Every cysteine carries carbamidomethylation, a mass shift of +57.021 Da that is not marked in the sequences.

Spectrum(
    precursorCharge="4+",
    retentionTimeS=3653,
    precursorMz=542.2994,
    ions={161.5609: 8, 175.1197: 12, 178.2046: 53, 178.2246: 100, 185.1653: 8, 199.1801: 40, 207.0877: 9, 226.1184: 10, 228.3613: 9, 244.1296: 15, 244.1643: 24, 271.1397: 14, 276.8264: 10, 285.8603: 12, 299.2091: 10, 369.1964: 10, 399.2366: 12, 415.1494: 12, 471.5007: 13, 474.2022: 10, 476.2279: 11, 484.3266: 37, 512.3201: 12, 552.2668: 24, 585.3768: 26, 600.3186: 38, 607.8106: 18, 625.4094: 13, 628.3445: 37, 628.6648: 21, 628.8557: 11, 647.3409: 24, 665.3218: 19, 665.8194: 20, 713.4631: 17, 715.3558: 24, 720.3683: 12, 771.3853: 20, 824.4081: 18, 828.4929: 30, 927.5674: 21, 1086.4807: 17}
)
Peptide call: LIK(gg)GVIVDKDFSHPQMPK (0.99)
Share of listed intensity explained: 31%
Backbone bonds with an ion: 9 of 17
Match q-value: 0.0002
Protein match: T-complex protein 1 subunit epsilon (CCT5, P48643)
Observed mass: 2165.168 Da
Order taken from the database: K3-V5, I6-V7, K9-D10, P14-M16, P17-K18
Peaks accounted for:
- 199.1801: a2
- 244.1643: y2
- 369.1964: y6^2+
- 399.2366: b10^3+
- 512.3201: int IK(gg)GV
- 600.3186: y5
- 607.8106: y10^2+
- 625.4094: b5
- 647.3409: y16^3+
- 665.3218: y11^2+
- 665.8194: y11^2+ isotope
- 771.3853: y13^2+
- 824.4081: y7

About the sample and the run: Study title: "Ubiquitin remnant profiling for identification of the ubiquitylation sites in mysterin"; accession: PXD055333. The sample under study is from Homo sapiens. Conditions of this sample: strain: HEK293T; material: cells; genotype: mysterin ATPase mutant (K2426A/K2775A) overexpression; extract: K-ε-GG ubiquitin remnant peptide enrichment. Cleaved with trypsin. Note that the data were acquired on Orbitrap Fusion Lumos with HCD fragmentation.